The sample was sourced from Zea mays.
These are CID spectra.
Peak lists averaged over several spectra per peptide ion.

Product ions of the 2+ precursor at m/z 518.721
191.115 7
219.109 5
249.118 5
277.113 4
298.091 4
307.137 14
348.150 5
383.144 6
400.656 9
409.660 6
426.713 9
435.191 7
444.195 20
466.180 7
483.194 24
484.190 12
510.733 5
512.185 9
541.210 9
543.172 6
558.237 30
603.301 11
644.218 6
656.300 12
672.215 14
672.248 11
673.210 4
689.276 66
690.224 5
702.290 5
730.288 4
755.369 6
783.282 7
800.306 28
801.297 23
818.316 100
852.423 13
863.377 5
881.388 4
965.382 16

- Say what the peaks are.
  y6 = 818.316, y5 = 689.276, y4 = 558.237, y6-H2O = 800.306, y7²⁺ = 483.194, y6-NH3 = 801.297, y3 = 444.195, y7 = 965.382, y2 = 307.137, y5-NH3 = 672.248, y4-NH3 = 541.210, EMNH internal = 512.185, y6-H2O²⁺ = 400.656, a2 = 191.115, MNH internal = 383.144, MNHC[+57.0215] internal = 543.172, y6²⁺ = 409.660, b2 = 219.109, b3 = 348.150, a6 = 702.290, FE-CO internal = 249.118, FE internal = 277.113, HC[+57.0215] internal = 298.091, b6 = 730.288

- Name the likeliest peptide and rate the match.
  AFEMNHC[+57.0215]K [0.99]